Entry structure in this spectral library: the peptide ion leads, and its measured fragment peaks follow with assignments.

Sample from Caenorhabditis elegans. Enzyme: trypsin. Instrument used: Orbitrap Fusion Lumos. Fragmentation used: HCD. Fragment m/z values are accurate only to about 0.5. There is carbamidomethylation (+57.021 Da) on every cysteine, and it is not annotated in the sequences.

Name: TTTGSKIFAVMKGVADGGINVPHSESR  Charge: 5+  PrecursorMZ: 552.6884
203.1 20 b(2)
356.8 49 y(6)^2+
406.2 22 y(7)^2+
463.3 16 y(8)^2+
478.3 13 y(4)
493.4 17
517.4 16
525.6 26
537.3 17
540.6 31
541.9 21 y(16)^3+
545.8 34
546.7 16
548.3 43 y(10)^2+ or a(6)
577.4 28
580.3 20
615.1 34 y(5)
616.2 15 y(5) iso1
634.6 24 y(12)^2+
636.2 32
640.4 100
641.6 19
642.4 13
653.9 25
656.1 37
658.2 14
661.1 13
666.0 36
669.9 12 y(13)^2+
691.3 24 y(20)^3+
703.9 14
706.4 13
712.3 77 y(6)
713.5 23 y(6) iso1
729.0 16 y(21)^3+
748.3 32 y(15)^2+
760.6 19
775.1 14
804.5 15 b(16)^2+
925.4 15 y(8)
Confidence in the match: 0.99

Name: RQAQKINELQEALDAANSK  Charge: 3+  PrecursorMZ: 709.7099
244.1 12
348.2 16 y(3)
354.3 16
363.2 12 b(6)^2+
419.0 13
470.9 14 b(12)^3+
476.1 12
484.3 30 b(4)
485.0 22
490.4 29 y(5)
527.5 33
538.6 31
540.2 14
541.4 35 b(9)^2+
550.0 12
596.9 14
605.6 45 b(10)^2+
612.4 12 b(5)
630.0 46
670.0 22 b(11)^2+
692.2 12
698.1 26
701.1 12
704.1 100
705.5 22 b(12)^2+
706.4 35
718.4 31 y(7)
725.3 13
789.4 36 y(8)
811.8 12
819.4 28 b(14)^2+
850.5 19
855.0 17 b(15)^2+
890.9 14 b(16)^2+
899.4 14
918.4 45 y(9)
937.0 16
968.5 12 b(8)
1029.4 18
1046.5 31 y(10)
Confidence in the match: 0.99

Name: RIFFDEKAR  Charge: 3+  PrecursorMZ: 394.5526
223.1 4
225.2 10
229.2 4 y(2)-NH3
234.7 12
240.2 7
242.3 10 a(2)
243.2 100 y(4)-H2O^2+
246.2 59 y(2)
247.1 4
252.2 16 y(4)^2+ or b(2)-H2O
253.2 5
263.1 5
270.2 22 b(2)
309.8 4 y(5)^2+
357.2 5 y(3)-NH3
374.2 41 y(3)
375.3 4 y(3) iso1
383.3 5 y(6)^2+
389.1 32
400.2 5 b(3)-NH3
417.3 68 b(3)
418.2 10 b(3) iso1
485.3 11 y(4)-H2O
486.3 9
503.3 27 y(4)
504.2 5 y(4) iso1
536.4 15
564.4 22 b(4)
573.4 8
581.5 4
600.4 5 y(5)-H2O
601.3 7 y(5)-NH3
607.4 16
618.3 33 y(5)
619.4 6 y(5) iso1
662.4 13 b(5)-NH3
679.4 77 b(5)
680.4 21 b(5) iso1
765.4 7 y(6)
808.5 5 b(6)
Confidence in the match: 0.99

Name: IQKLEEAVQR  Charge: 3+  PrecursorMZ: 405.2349
209.1 10
210.0 8
212.1 8
222.2 12
225.1 8
239.2 33
240.1 32
242.2 13 b(2)
252.1 10
286.2 12 y(2)-NH3
303.3 40 y(2)
313.8 14
335.3 15
353.3 18 b(3)-NH3
370.7 19
387.5 10
402.3 33 y(3)
473.2 57 y(4)
474.4 8 y(4) iso1
478.1 14
481.3 11
482.4 13
487.0 29 y(8)^2+
507.2 8
529.5 10
532.8 8
533.7 12
542.2 100
550.7 10 y(9)^2+
556.2 8
584.2 13
602.4 46 y(5)
603.4 8 y(5) iso1
626.5 8
713.3 14
731.4 65 y(6)
732.5 11 y(6) iso1
826.4 12
844.4 81 y(7)
845.5 15 y(7) iso1
Confidence in the match: 0.99